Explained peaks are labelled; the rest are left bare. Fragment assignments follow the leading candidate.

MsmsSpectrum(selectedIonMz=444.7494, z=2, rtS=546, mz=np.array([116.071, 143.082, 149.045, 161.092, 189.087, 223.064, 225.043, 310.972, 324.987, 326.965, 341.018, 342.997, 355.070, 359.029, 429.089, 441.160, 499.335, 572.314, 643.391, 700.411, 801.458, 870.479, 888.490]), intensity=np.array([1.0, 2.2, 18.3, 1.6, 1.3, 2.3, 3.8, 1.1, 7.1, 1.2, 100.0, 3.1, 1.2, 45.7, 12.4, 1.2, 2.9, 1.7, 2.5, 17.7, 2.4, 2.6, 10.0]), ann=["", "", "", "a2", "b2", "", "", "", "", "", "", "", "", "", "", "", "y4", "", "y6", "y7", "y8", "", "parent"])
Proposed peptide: STGGSPVRK 90%
Modifications: none; Intensity explained: 16%; Protein: E3 ubiquitin-protein ligase RBBP6 (RBBP6, Q7Z6E9); Location: 1273-1281; Organism: Homo sapiens; Order taken from the database: G4-S5, P6-K9

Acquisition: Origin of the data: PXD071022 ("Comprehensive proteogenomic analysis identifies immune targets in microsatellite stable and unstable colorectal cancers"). Material from Homo sapiens was analysed. Experimental condition: material: primary tumor tissue (colon); clinical group: gastrointestinal stromal tumor; extract: HLA class I peptides (W6/32 immunoprecipitation). The workflow contained no protease digestion step. Acquisition instrument: Orbitrap Ascend.